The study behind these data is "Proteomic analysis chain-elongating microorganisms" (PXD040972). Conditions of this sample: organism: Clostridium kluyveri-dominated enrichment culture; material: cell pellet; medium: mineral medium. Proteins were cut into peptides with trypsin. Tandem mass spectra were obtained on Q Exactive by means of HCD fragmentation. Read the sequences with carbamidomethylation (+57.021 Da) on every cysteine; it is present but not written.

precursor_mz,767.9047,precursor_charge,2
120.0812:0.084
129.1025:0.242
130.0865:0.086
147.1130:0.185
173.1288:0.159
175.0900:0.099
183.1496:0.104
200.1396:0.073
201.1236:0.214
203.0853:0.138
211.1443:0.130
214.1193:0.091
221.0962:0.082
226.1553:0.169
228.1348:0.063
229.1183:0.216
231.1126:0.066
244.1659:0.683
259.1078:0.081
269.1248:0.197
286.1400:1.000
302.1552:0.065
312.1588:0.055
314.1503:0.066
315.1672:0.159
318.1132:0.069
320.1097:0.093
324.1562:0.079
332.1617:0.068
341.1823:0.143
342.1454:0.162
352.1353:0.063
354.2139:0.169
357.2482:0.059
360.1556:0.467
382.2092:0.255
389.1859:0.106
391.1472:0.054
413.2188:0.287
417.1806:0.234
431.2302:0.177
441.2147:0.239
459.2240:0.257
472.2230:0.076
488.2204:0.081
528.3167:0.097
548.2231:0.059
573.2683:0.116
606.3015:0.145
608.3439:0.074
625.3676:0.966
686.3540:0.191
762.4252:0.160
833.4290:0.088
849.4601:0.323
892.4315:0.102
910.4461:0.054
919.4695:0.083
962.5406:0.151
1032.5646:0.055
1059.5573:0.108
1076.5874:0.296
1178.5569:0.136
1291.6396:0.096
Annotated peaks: 120.0812 (Imm-F), 129.1025 (y1-H2O), 130.0865 (y1-NH3), 147.1130 (y1), 173.1288 (int TV-CO), 183.1496 (int LP-CO), 200.1396 (int NL-CO), 201.1236 (int TV), 211.1443 (int LP), 214.1193 (int VN), 226.1553 (y2-H2O), 228.1348 (int NL), 231.1126 (a2), 244.1659 (y2), 259.1078 (b2), 269.1248 (int PGN), 315.1672 (int TVN), 332.1617 (a3), 342.1454 (b3-H2O), 357.2482 (y3), 360.1556 (b3), 382.2092 (int PGNL), 431.2302 (a4), 441.2147 (b4-H2O), 459.2240 (b4), 528.3167 (y5), 573.2683 (b5), 608.3439 (y6-NH3), 625.3676 (y6), 686.3540 (b6), 762.4252 (y7), 849.4601 (y8), 892.4315 (b8-H2O), 910.4461 (b8), 962.5406 (y9), 1059.5573 (y10-NH3), 1076.5874 (y10), 1178.5569 (b11), 1291.6396 (b12)
Best candidate: [Gln->pyro-Glu]-QFTVNLSHPGNLPK, very high
Formula: C70H107N19O20
Share of listed intensity explained: 67%
Bonds covered: 11 of 13
Precursor neutral mass: 1533.795 Da
Order taken from the database: Q1-F2, G10-N11